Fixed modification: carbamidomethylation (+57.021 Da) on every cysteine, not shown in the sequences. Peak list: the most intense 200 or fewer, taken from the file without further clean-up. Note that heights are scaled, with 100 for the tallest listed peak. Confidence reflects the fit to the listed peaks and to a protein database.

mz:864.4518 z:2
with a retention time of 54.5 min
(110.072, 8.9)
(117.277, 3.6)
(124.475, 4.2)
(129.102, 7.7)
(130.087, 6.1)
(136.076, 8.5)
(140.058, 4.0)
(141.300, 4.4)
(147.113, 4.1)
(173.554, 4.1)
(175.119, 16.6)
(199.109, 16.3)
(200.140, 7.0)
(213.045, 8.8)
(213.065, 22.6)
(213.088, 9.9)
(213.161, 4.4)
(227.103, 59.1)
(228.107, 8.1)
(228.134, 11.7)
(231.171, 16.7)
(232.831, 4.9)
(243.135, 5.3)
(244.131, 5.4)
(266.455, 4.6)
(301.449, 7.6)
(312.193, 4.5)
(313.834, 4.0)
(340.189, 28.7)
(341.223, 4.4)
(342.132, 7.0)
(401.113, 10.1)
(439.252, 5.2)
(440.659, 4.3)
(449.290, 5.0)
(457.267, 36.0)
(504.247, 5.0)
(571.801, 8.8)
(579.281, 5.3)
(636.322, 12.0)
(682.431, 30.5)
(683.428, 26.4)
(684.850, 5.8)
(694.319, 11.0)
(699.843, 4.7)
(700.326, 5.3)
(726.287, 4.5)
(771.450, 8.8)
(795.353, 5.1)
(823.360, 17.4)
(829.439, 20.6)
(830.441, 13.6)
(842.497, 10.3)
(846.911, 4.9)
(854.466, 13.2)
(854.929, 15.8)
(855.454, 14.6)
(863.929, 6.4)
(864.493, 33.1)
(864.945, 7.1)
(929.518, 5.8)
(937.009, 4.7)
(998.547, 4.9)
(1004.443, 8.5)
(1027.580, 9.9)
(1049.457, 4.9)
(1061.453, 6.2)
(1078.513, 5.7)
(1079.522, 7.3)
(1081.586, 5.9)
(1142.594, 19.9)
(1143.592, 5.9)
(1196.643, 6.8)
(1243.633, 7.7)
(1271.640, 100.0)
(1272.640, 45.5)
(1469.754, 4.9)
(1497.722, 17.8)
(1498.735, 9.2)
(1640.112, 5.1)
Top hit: VLVHPPQAGQDEPELV
Probability: 99%
Modified residues: none; Elemental formula: C77H122N20O25; Precursor mass error: +0.0 ppm; Share of listed intensity explained: 41%; Backbone bonds with an ion: 9 of 15; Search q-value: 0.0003; Protein match: ATP-dependent Clp protease proteolytic subunit (clpp, Q502B9); Protein positions: 215-230; Observed mass: 1726.889 Da; Cleavage: one end was not made by the enzyme
Identified fragments: 1271.64: b12+, 1272.64: b12+ iso1, 457.27: y4+, 340.19: internal PEL, 1142.59: b11+, 1497.72: b14+, 231.17: y2+, 855.45: p-H2O++, 636.32: b12++, 842.50: b8+, 1027.58: b10+, 1498.74: b14+ iso1, 110.07: imm(H), 771.45: b7+, 571.80: b11++, 342.13: internal DEP, 1143.59: b11+ iso1, 684.85: b13++, 700.33: y13-NH3++, 439.25: y4-H2O+, 449.29: b4+, 699.84: y13-H2O++, 213.16: b2+

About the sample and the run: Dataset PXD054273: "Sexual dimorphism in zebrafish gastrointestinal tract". The biological material was derived from Danio rerio. Recorded for this sample: material: gastrointestinal tract. The proteins were cleaved with trypsin. Fragment spectra were generated by HCD and measured on Q Exactive HF.